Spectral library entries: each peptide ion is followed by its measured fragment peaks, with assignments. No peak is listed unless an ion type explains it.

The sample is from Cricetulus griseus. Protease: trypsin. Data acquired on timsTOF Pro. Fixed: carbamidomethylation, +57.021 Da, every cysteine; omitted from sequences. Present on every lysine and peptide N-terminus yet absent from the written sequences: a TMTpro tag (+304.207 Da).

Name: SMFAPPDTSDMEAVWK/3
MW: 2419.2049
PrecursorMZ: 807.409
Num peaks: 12
120.08 30 F immonium
159.09 17 W immonium
451.32 21 y1
523.28 12 b2
613.24 27 internal PPDTSD
637.40 56 y2
670.35 24 b3
713.40 5 a4
736.46 11 y3
741.39 100 b4
936.55 7 y5
1050.52 11 b7
Assignment confidence: 99%